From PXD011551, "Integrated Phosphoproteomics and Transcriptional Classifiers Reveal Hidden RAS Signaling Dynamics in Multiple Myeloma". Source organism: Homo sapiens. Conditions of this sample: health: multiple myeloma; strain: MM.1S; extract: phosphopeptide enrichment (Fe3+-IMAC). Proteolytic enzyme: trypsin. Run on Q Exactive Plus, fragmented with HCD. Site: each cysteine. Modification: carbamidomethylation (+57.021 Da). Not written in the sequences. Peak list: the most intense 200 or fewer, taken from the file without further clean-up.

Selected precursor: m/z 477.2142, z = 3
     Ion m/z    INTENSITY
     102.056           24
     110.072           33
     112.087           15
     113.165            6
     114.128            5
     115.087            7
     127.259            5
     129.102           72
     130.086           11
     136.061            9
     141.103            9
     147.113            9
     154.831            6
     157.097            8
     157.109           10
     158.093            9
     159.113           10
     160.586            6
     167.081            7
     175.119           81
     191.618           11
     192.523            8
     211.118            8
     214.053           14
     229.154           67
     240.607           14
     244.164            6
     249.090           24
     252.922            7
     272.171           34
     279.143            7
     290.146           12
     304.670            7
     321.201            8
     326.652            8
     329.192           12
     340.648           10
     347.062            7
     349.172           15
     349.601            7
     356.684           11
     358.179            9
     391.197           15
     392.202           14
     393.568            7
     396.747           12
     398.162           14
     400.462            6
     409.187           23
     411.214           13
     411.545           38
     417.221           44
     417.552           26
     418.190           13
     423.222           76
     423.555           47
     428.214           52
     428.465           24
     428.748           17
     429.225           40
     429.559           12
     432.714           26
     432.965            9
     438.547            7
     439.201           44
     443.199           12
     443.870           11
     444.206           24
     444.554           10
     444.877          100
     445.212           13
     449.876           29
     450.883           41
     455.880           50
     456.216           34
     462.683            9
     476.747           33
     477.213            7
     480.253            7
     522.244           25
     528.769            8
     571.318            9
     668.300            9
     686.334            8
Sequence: RRS(ph)AEDELAM(ox)R (strong, 90%)
PTMs: phosphorylation on S3 and oxidation on M10 | Molecular formula: C52H93N20O23PS | Calculated mass: 1428.6181 Da | Error: +1.9 ppm | Bonds covered: 6 of 10 | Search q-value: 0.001 | Protein match: Exosome complex component RRP4 (EXOSC2, Q13868) | Species: Homo sapiens | Residues whose order the peaks leave open: A4-E5, L8-M10
Marked peaks: 175.119: y1 | 157.109: b2^2+ | 240.607: b3^2+ | 340.648: b5^2+ | 398.162: b6^2+ | 462.683: b7^2+ | 158.093: y1-NH3 | 329.192: y3-CH4SO | 571.318: y5-CH4SO | 191.618: b3-H3PO4^2+ | 349.172: b6-H3PO4^2+ | 444.554: p-H3PO4^3+ | 455.880: p-CH4SO^3+ | 477.213: p^3+ | 102.056: imm. E | 112.087: imm. R-NH3 | 456.216: p-CH4SO^3+ iso1